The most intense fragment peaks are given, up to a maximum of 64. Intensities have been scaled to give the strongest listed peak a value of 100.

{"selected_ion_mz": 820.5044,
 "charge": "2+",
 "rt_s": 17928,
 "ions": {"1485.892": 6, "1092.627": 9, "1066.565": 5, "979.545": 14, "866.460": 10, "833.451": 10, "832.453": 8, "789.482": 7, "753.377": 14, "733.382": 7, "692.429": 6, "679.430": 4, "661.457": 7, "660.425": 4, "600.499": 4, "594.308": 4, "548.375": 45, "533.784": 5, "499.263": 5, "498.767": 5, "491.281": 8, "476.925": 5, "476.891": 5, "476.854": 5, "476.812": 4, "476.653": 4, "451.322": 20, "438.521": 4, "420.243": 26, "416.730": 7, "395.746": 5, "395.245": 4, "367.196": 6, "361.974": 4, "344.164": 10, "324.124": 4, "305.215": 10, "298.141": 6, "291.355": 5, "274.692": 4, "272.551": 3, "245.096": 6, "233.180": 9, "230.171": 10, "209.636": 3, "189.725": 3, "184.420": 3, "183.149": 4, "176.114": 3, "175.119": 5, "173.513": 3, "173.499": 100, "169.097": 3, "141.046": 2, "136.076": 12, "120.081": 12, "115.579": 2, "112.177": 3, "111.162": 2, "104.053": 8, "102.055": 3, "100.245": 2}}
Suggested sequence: [+304.2071]-N[+0.9840]AFDLLLPK[+304.2071]
Match confidence: very high
Modified residues: a TMTpro tag on the N-terminus, deamidation on N1 and a TMTpro tag on K9
Calculated monoisotopic mass: 1638.9842 Da
Intensity explained: 33%
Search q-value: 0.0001
Protein's organism: Mus musculus
Precursor neutral mass: 1638.994 Da
Annotated peaks:
| m/z | ion |
|---|---|
| 548.375 | y(2) |
| 420.243 | b(1) |
| 451.322 | y(1) |
| 753.377 | b(4) |
| 979.545 | b(6) |
| 120.081 | imm. F |
| 866.460 | b(5) |
| 305.215 | tag ion |
| 1092.627 | b(7) |
| 491.281 | b(2) |
| 661.457 | y(3) |

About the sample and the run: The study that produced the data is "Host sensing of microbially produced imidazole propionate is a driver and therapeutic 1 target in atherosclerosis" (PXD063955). The sample derives from Mus musculus. The enzyme used for digestion was trypsin. Data were collected with HCD fragmentation on Orbitrap Fusion.